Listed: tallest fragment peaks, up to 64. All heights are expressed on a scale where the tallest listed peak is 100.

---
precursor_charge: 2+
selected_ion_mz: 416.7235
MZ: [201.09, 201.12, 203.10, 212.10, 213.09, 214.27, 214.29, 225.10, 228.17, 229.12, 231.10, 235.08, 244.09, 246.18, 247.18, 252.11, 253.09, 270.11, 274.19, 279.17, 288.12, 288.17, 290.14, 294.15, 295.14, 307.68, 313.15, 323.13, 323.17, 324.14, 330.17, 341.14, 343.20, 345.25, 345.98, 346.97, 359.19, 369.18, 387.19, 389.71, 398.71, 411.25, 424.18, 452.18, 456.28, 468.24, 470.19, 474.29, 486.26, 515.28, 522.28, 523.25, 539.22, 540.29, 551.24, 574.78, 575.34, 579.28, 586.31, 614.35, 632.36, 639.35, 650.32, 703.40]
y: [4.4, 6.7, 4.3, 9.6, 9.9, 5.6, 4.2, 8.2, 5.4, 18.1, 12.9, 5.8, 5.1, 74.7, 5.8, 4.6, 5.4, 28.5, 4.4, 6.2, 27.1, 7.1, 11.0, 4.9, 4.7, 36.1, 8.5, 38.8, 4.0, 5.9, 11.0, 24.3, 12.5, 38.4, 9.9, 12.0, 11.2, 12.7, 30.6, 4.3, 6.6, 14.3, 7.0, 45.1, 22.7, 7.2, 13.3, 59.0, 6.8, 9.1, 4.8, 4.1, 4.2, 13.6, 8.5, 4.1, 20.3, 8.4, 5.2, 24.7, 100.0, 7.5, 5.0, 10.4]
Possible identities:
#1 EAGTEVVK, firm, 99%
Calculated mass: 831.4338 Da; Matched intensity: 59%; Order not fixed by the main ion series: V7-K8
Fragment ions: 201.09 b2 | 228.17 y2-H2O | 229.12 internal EV | 246.18 y2 | 270.11 internal GTE-H2O | 279.17 y5-H2O^2+ | 288.12 internal GTE | 288.17 y5^2+ | 307.68 y6-H2O^2+ | 341.14 b4-H2O | 343.20 y7-H2O^2+ | 345.25 y3 | 387.19 internal GTEV | 456.28 y4-H2O | 470.19 b5-H2O | 474.29 y4 | 575.34 y5 | 614.35 y6-H2O | 632.36 y6 | 703.40 y7

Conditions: The sample is from Rattus norvegicus. Proteins were cut into peptides with trypsin. Spectra from Q Exactive HF-X.